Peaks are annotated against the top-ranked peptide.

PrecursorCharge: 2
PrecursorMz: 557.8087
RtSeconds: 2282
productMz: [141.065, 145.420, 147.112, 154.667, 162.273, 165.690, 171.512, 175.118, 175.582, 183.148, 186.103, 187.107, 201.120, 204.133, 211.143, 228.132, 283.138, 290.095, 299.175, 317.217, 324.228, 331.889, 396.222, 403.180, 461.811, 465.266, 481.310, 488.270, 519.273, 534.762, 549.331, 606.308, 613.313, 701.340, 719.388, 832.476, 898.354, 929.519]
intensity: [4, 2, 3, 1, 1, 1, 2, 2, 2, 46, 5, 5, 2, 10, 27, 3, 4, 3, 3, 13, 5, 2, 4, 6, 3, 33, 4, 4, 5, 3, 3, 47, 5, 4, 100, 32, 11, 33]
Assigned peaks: 147.112: y1 +K | 204.133: y2 +G | 317.217: y3 +I | 519.273: y5 +SD | 606.308: y6 +S | 719.388: y7 +I | 832.476: y8 +I | 929.519: y9 +P | 465.266: y9++ | 283.138: b4 | 396.222: b5 +I | 187.107: y2-NH3 | 183.148: int. PI-CO | 201.120: int. IS | 211.143: int. PI | 290.095: int. SSD | 324.228: int. PII | 403.180: int. ISSD | 613.313: int. PIISSD
Sequence: GGAPIISSDIGK
Confidence: 99%
Close rivals: none found
Mods: none
Elemental formula: C48H83N13O17
Theoretical neutral mass: 1113.6030 Da
Explained intensity: 87%
Backbone bonds with an ion: 8 of 11
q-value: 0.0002
Measured neutral mass: 1113.603 Da

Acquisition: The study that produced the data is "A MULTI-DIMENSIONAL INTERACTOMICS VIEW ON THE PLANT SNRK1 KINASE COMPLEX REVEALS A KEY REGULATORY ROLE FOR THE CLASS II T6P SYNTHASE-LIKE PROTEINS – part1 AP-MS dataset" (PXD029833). organism=Arabidopsis thaliana. For digestion, trypsin was used.